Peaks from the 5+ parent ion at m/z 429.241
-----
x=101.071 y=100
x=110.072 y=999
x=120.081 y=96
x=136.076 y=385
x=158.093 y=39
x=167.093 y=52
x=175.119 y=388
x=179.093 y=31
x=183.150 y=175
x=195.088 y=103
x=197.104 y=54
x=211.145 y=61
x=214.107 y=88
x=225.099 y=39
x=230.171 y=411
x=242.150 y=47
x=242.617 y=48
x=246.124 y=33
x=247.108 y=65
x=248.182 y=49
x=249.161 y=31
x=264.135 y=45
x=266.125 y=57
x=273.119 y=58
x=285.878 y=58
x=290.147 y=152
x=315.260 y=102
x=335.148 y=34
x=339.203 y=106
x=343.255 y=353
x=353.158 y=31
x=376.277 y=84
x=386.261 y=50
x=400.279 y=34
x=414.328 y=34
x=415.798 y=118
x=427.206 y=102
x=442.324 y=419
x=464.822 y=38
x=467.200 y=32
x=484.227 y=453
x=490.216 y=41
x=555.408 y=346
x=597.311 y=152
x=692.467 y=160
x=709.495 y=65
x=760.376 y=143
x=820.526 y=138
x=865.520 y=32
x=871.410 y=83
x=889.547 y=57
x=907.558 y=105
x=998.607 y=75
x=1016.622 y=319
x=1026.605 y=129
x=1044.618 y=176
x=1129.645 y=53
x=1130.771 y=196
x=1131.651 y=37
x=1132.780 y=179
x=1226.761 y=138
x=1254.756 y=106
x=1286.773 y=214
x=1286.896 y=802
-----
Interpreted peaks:
175.119,y1 +R
290.147,y2 +D
427.206,y3 +H
214.107,y3++
484.227,y4 +G
242.617,y4++
597.311,y5 +I
760.376,y6 +Y
343.255,b1 +(tmt)-I
442.324,b2 +V
555.408,b3 +I
692.467,b4 +H
820.526,b5 +Q
907.558,b6 +S
1044.618,b7 +H
1254.756,b9 +PL
158.093,y1-NH3
273.119,y2-NH3
467.200,y4-NH3
871.410,y7-NH3
889.547,b6-H2O
1026.605,b7-H2O
315.260,a1
414.328,a2
1016.622,a7
1226.761,a9
167.093,int GH-CO
183.150,int PL-CO
195.088,int GH
197.104,int SH-CO
211.145,int PL
225.099,int SH
242.150,int LQ
266.125,int HQ
335.148,int HQS-H2O
339.203,int PLQ
353.158,int HQS
490.216,int HQSH
101.071,immonium Q
110.072,immonium H
136.076,immonium Y
230.171,intact tag
Candidates, best first:
1. (tmt)-IVIHQSHPLQYIGHDR (secure)
Modified residues: a TMT 6/10/11-plex tag on the N-terminus
Monoisotopic mass: 2141.1697 Da
Cleavages seen: 14 of 15
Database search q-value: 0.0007
Source protein: Polycomb group RING finger protein 3 (PCGF3, Q3KNV8)
Location: 57-72
Protein's organism: Homo sapiens
Observed mass: 2141.169 Da
Order taken from the database: P8-L9

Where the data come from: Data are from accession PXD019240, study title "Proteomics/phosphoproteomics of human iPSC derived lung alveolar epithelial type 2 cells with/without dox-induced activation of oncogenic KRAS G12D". Sample from Homo sapiens. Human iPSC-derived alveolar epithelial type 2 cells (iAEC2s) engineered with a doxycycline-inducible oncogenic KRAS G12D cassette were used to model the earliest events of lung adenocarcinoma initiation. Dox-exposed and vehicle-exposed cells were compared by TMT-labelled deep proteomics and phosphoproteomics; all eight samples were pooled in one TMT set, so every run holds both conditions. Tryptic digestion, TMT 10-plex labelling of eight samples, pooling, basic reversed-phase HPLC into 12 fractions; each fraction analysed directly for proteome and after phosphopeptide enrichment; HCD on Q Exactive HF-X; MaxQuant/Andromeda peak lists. Recorded for this sample: strain: iPSC line with NKX2-1 GFP and SFTPC tdTomato reporters; material: iPSC-derived alveolar epithelial type 2 cells; genotype: doxycycline-inducible KRAS G12D in AAVS1; extract: whole proteome; tmt mix: doxycycline vs vehicle. For digestion, trypsin was used. The peptides were measured on Q Exactive HF-X. Fragment m/z values are singly charged equivalents where a charge could be assigned, and as recorded otherwise.